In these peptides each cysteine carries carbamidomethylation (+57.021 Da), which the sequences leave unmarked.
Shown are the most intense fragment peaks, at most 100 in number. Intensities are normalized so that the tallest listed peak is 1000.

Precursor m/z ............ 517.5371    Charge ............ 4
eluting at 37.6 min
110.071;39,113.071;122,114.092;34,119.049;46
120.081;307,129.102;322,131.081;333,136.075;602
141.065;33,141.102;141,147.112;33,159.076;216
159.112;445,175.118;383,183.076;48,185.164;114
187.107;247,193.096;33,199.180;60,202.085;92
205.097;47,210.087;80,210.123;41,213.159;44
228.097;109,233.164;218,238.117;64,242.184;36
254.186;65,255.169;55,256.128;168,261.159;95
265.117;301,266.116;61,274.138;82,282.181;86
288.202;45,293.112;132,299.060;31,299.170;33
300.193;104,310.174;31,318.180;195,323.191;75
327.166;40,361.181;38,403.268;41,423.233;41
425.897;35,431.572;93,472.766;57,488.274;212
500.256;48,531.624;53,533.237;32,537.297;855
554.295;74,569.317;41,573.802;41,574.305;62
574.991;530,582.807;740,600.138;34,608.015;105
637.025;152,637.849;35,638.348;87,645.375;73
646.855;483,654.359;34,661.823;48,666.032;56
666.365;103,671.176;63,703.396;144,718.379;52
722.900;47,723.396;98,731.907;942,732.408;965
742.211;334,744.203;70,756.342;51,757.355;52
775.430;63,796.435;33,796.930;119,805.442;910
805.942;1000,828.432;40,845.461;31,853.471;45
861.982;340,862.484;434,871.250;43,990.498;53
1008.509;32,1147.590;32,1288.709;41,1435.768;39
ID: ASSVIFGLKGYVAERKGER
Chance of being right: 99%
Calculated mass: 2066.1273 Da
Cleavages seen: 15 of 18
Organism: Homo sapiens
Residues whose order the peaks leave open: A13-E14, R15-K16, G17-E18
Ion assignments:
immonium F: 120.081
a2: 131.081
immonium Y: 136.075
b2-H2O: 141.065
b2: 159.076
int SV-CO: 159.112
y1: 175.118
int VI-CO: 185.164
int SV: 187.107
int FG: 205.097
int VI: 213.159
b3-H2O: 228.097
int IF-CO: 233.164
int LK: 242.184
int SSV-H2O: 256.128
int IF: 261.159
int SSV: 274.138
int SVI-H2O: 282.181
int SVI: 300.193
int IFG: 318.180
y5++: 323.191
b4-H2O: 327.166
y3: 361.181
y7++: 423.233
y11+++: 431.572
y8++: 472.766
y13+++: 488.274
y14+++: 537.297
y9++: 554.295
y10-H2O++: 573.802
y15+++: 574.991
y10++: 582.807
y16+++: 608.015
y17+++: 637.025
y11-H2O++: 637.849
y5: 645.375
y11++: 646.855
y18+++: 666.032
y18+++ isotope: 666.365
y12++: 703.396
y13-H2O++: 722.900
y13-NH3++: 723.396
y13++: 731.907
y13++ isotope: 732.408
b8: 775.430
y14-H2O++: 796.435
y14-NH3++: 796.930
y14++: 805.442
y14++ isotope: 805.942
y7-NH3: 828.432
y7: 845.461
y15-NH3++: 853.471
y15++: 861.982
y15++ isotope: 862.484
y10-NH3: 1147.590

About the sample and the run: This sample is of Homo sapiens origin. Digestion of the proteins employed trypsin. Fragmentation: HCD.